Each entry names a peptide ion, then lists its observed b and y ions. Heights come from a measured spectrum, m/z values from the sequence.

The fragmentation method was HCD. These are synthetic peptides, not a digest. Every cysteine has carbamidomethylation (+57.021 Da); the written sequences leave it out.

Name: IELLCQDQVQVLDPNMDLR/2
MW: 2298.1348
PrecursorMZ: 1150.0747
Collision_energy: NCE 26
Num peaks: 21
175.1190 60 y_1+
288.2030 60 y_2+
356.2180 160 b_3+
403.2299 60 y_3+
469.3021 60 b_4+
745.3661 999 y_6+
860.3931 619 y_7+
872.4182 40 b_7+
915.9273 100 y_15++
973.4772 420 y_8+
1000.4768 120 b_8+
1029.0114 60 y_17++
1072.5455 220 y_9+
1099.5452 240 b_9+
1200.6041 300 y_10+
1227.6038 100 b_10+
1299.6726 140 y_11+
1326.6722 160 b_11+
1439.7562 60 b_12+
1542.7581 40 y_13+
1554.7832 120 b_13+

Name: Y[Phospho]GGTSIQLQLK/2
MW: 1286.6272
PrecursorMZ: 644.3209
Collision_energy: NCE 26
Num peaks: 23
147.1128 300 y_1+
260.1969 420 y_2+
301.0584 330 b_2+
358.0799 210 b_3+
388.2554 380 y_3+
415.2607 30 y_7++
459.1275 390 b_4+
465.7846 30 y_8++
494.2953 50 y_9++
501.3395 539 y_4+
522.8060 30 y_10++
546.1595 50 b_5+
629.3981 999 y_5+
659.2437 60 b_6+
742.4822 480 y_6+
787.3022 90 b_7+
829.5142 919 y_7+
900.3863 80 b_8+
930.5618 260 y_8+
987.5833 210 y_9+
1028.4448 80 b_9+
1044.6047 120 y_10+
1141.5289 60 b_10+

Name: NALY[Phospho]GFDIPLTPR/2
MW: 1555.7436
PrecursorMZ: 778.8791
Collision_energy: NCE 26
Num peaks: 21
175.1190 10 y_1+
186.0873 150 b_2+
272.1717 200 y_2+
299.1714 240 b_3+
373.2194 110 y_3+
486.3035 10 y_4+
542.2010 190 b_4+
583.3562 999 y_5+
599.2225 40 b_5+
686.3391 230 y_11++
696.4403 170 y_6+
721.8576 30 y_12++
746.2909 50 b_6+
811.4672 170 y_7+
861.3179 140 b_7+
958.5356 80 y_8+
974.4019 140 b_8+
1015.5571 470 y_9+
1258.5868 430 y_10+
1285.5864 10 b_11+
1371.6708 80 y_11+

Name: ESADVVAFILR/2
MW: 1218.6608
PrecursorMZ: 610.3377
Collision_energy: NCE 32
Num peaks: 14
175.1190 80 y_1+
217.0819 60 b_2+
288.1190 10 b_3+
288.2030 60 y_2+
401.2871 90 y_3+
403.1460 100 b_4+
502.2144 50 b_5+
548.3555 250 y_4+
619.3926 809 y_5+
718.4610 999 y_6+
817.5294 260 y_7+
932.5564 280 y_8+
1003.5935 200 y_9+
1090.6255 30 y_10+

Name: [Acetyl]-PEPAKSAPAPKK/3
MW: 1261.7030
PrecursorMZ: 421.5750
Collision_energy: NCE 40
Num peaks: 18
147.1128 230 y_1+
186.6339 20 y_3++
269.1132 110 b_2+
270.6788 60 y_5++
275.2078 250 y_2+
366.1660 50 b_3+
372.2605 999 y_3+
413.7609 30 y_8++
443.2976 170 y_4+
449.2794 10 y_9++
497.8058 30 y_10++
540.3504 300 y_5+
611.3875 70 y_6+
652.3301 60 b_6+
698.4196 180 y_7+
723.3672 20 b_7+
826.5145 70 y_8+
897.5516 70 y_9+

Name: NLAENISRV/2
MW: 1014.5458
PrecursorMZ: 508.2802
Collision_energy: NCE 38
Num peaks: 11
118.0863 70 y_1+
228.1343 270 b_2+
274.1874 30 y_2+
299.1714 90 b_3+
361.2194 150 y_3+
428.2140 30 b_4+
474.3035 80 y_4+
588.3464 260 y_5+
717.3890 400 y_6+
788.4261 999 y_7+
901.5101 40 y_8+

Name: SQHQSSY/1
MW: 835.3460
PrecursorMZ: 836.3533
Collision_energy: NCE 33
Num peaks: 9
182.0812 40 y_1+
216.0979 80 b_2+
269.1132 60 y_2+
353.1568 999 b_3+
481.2154 490 b_4+
484.2038 40 y_4+
568.2474 220 b_5+
621.2627 460 y_5+
655.2794 70 b_6+

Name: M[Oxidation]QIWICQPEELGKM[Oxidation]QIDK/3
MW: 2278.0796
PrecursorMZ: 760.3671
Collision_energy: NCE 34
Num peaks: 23
147.1128 204 y_1+
262.1397 214 y_2+
276.1013 999 b_2+
375.2238 82 y_3+
389.1853 877 b_3+
503.2824 82 y_4+
539.2841 41 y_9++
575.2646 204 b_4+
603.8054 41 y_10++
650.3178 143 y_5+
652.3317 224 y_11++
688.3487 133 b_5+
778.4128 51 y_6+
796.3763 133 y_13++
835.4342 275 y_7+
852.9184 71 y_14++
945.9581 51 y_15++
948.5182 143 y_8+
1077.5609 122 y_9+
1206.6035 71 y_10+
1303.6562 479 y_11+
1591.7455 41 y_13+
1704.8295 41 y_14+

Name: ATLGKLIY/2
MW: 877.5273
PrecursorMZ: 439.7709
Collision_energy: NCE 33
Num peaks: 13
173.0921 609 b_2+
182.0812 999 y_1+
295.1652 90 y_2+
343.1976 30 b_4+
353.7285 50 y_6++
408.2493 50 y_3+
471.2926 110 b_5+
536.3442 90 y_4+
584.3766 450 b_6+
593.3657 599 y_5+
697.4607 130 b_7+
706.4498 250 y_6+
807.4974 30 y_7+